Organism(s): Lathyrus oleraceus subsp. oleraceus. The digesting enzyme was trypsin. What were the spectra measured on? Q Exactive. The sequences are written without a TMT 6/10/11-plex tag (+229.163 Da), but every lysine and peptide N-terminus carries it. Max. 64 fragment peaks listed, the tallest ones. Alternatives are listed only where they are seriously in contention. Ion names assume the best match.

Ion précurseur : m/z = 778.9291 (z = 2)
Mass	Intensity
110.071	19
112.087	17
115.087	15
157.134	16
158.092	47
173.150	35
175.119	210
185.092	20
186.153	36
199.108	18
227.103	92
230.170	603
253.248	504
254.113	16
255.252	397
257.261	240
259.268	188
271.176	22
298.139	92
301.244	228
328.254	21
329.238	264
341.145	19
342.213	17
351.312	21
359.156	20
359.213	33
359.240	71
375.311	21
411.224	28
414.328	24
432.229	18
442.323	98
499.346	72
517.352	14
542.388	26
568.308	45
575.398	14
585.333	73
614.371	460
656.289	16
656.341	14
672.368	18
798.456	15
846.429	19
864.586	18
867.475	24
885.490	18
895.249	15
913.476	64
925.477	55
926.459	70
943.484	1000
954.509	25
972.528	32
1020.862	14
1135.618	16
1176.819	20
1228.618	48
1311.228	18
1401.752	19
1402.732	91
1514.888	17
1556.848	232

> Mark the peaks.
175.119: y1
359.240: y3
585.333: y5
672.368: y6
846.429: y8
943.484: y9
1228.618: y12
329.238: b1
442.323: b2
499.346: b3
614.371: b4
798.456: b6
885.490: b7
972.528: b8
158.092: y1-NH3
271.176: y2-NH3
342.213: y3-NH3
568.308: y5-NH3
925.477: y9-H2O
926.459: y9-NH3
867.475: b7-H2O
954.509: b8-H2O
301.244: a1
414.328: a2
1556.848: p
185.092: int. PS
199.108: int. PE-CO
227.103: int. PE
298.139: int. PEA
359.156: int. PSSS
411.224: int. PEAL
112.087: imm. R-NH3
230.170: tag ion

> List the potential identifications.
VLGDPSSSPEALR [99%]

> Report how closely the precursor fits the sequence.
Calculated m/z: 778.9277; error: +1.8 ppm.

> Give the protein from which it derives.
26S proteasome regulatory subunit rpn6 (KIW84_060937, A0A9D4W111, Pisum sativum), residues 79 to 91.